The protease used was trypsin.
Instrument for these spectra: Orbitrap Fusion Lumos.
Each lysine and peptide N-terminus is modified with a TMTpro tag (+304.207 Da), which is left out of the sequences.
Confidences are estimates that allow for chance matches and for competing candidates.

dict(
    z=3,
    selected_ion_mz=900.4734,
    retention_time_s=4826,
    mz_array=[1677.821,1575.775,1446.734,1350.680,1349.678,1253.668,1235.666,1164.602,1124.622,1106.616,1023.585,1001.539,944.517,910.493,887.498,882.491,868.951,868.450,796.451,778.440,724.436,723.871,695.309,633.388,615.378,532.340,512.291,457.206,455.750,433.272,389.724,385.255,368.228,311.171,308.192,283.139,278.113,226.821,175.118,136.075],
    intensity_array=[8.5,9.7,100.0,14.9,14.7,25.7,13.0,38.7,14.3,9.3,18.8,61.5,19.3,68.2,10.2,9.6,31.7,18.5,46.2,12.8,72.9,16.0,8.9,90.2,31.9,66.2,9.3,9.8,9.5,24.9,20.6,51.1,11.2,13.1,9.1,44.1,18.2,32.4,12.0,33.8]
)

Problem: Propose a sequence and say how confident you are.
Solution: GAVTYNLTEPGQYGGYPLEPLR
Estimated probability: 0.99

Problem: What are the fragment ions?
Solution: 136.075 (imm Y) | 175.118 (y1) | 278.113 (int. YN) | 283.139 (int. PGQ) | 368.228 (y3-NH3) | 385.255 (y3) | 433.272 (b2) | 532.340 (b3) | 615.378 (b4-H2O) | 633.388 (b4) | 723.871 (y13^2) | 724.436 (y6) | 778.440 (b5-H2O) | 796.451 (b5) | 887.498 (y7) | 910.493 (b6) | 944.517 (y8) | 1001.539 (y9) | 1023.585 (b7) | 1106.616 (b8-H2O) | 1124.622 (b8) | 1164.602 (y10) | 1235.666 (b9-H2O) | 1253.668 (b9) | 1349.678 (y12) | 1350.680 (y12 isotope) | 1446.734 (y13) | 1575.775 (y14)

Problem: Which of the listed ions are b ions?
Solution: b2, b3, b4, b5, b6, b7, b8 and b9.

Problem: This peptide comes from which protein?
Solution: UDP-3-O-acylglucosamine N-acyltransferase (lpxD, Q6MPA8), residues 303 to 324.